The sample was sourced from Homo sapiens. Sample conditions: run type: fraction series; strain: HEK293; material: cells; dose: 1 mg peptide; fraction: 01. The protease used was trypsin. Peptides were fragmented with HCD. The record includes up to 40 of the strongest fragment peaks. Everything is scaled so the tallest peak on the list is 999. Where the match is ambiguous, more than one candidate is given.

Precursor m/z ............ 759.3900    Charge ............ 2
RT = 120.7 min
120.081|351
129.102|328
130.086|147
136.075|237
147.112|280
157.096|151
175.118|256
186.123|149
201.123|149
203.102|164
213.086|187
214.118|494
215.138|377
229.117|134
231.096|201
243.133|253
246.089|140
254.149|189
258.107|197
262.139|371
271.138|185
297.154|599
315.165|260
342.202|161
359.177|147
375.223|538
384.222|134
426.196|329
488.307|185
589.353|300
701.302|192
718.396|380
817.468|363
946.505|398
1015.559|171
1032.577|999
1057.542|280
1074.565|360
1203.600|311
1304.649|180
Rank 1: (carb)-GLTEQEVETILDK - highly likely, 90%
Modifications: carbamylation on the N-terminus
Elemental formula: C64H108N16O26
Precursor mass error: +2.2 ppm
Backbone bonds with an ion: 11 of 12
Source protein: Cullin-3 (CUL3, Q13618)
Residues: 402-414
Organism: Homo sapiens
Stretches of unproven order: G1-L2
Interpreted peaks: y(1)-18 129.102, y(1)-17 130.086, y(1) 147.112, a(2) 186.123, internal EV-28 201.123, internal TE-28 203.102, internal TE-18 213.086, b(2) 214.118, internal LT 215.138, internal EV 229.117, internal TE 231.096, internal EQ 258.107, y(2) 262.139, b(3)-18 297.154, b(3) 315.165, internal ILD 342.202, y(3) 375.223, b(4)-18 426.196, y(4) 488.307, y(5) 589.353, b(6) 701.302, y(6) 718.396, y(7) 817.468, y(8) 946.505, y(9)-17 1057.542, y(9) 1074.565, y(10) 1203.600, y(11) 1304.649